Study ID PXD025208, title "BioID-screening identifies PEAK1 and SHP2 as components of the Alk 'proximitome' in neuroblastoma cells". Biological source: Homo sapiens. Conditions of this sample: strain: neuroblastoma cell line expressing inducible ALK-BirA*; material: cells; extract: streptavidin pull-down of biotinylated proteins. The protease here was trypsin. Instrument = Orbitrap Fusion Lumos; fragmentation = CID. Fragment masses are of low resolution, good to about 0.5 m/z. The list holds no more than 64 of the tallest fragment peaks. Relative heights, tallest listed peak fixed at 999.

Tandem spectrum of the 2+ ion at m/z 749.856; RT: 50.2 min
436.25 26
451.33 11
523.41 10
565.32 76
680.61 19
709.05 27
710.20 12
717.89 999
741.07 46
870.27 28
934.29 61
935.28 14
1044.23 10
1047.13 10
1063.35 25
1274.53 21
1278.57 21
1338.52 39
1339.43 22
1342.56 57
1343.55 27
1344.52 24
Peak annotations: 451.33 y1 +K(tmtpro); 565.32 y2 +N; 1063.35 y6; 436.25 b1 +(tmtpro)-M; 934.29 b5; 741.07 precursor-H2O++; 935.28 b5 13C
Candidate: (tmtpro)-MSC(mmts)M(ox)DNK(tmtpro) (probable, 90%)
Modifications: a TMTpro tag on the N-terminus, methylthio (MMTS) blocking on C3, oxidation on M4 and a TMTpro tag on K7
Formula: C47[13C]14H105N11[15N]4O19S4
Calculated monoisotopic mass: 1497.6945 Da
Cleavages seen: 3 of 6
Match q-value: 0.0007
Species: Homo sapiens
Observed mass: 1497.697 Da